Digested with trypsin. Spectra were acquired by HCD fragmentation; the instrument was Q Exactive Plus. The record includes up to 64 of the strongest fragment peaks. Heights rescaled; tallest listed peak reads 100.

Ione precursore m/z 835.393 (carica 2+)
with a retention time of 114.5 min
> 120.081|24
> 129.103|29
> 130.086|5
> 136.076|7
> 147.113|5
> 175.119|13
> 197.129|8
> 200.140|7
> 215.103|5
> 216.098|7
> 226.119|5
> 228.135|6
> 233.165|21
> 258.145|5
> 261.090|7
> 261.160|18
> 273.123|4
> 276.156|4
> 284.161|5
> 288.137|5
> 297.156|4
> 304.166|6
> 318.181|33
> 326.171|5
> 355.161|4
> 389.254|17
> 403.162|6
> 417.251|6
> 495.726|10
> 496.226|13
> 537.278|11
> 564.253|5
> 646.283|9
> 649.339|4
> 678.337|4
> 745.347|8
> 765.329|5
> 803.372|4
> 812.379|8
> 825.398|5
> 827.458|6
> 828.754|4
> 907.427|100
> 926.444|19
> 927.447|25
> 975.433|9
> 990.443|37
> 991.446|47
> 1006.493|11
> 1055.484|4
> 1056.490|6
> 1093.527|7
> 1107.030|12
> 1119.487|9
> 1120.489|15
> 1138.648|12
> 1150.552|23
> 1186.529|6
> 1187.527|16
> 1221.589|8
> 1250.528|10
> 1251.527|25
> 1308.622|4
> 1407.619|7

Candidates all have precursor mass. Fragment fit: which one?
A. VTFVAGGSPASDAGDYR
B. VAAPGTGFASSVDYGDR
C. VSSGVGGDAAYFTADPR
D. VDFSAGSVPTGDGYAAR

D, i.e. VDFSAGSVPTGDGYAAR. b and y ions matched in the spectrum: 1 for A, 1 for B, 1 for C and 9 for D.

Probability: 0.99
Peak annotations:
* 120.08 = imm. F
* 136.08 = imm. Y
* 175.12 = y1
* 215.10 = b2
* 216.10 = internal SAG
* 284.16 = internal SVP
* 537.28 = y5
* 646.28 = b7-H2O
* 745.35 = b8-H2O
* 907.43 = y9
* 1006.49 = y10
* 1093.53 = y11
* 1150.55 = y12
* 1221.59 = y13
* 1308.62 = y14